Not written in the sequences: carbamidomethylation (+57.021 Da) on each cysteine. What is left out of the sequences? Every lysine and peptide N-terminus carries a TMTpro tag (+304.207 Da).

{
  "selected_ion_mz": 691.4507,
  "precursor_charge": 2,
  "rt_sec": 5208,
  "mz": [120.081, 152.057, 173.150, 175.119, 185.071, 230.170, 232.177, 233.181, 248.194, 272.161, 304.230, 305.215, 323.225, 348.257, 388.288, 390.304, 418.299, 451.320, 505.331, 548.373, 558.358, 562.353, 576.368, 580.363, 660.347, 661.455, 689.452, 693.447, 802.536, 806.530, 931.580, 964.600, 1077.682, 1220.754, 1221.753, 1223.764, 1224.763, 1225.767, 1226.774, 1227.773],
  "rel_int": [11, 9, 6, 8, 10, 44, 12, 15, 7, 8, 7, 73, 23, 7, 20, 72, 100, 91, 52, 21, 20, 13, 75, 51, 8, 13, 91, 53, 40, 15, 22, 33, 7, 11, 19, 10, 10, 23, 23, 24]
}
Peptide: ISAIIEK, probability 0.90; LSAILEK, probability 0.10
The sequence fits with Ile and with Leu.
Residues the ladder does not order: none
Assigned peaks under the best match: internal SAI (272.161), whole tag (305.215), a1 (390.304), b1 (418.299), y1 (451.320), b2 (505.331), a3 (548.373), b3-H2O (558.358), y2-H2O (562.353), b3 (576.368), y2 (580.363), a4 (661.455), b4 (689.452), y3 (693.447), b5 (802.536), y4 (806.530), b6 (931.580), y6 (964.600)

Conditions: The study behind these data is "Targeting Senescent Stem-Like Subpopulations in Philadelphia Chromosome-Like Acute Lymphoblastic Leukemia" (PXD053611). Species sampled: Mus musculus. Conditions of this sample: run type: fraction series; material: leukemia cells from xenograft; health: CRLF2-rearranged Ph-like B-cell acute lymphoblastic leukemia; treatment: ruxolitinib in vivo; extract: TiO2 phosphopeptide enrichment; mixed channels: ruxolitinib 0, 3, 7, 28, 56 days in two xenograft models; fraction: 13. The enzyme used for digestion was trypsin. Acquired on Q Exactive HF with HCD.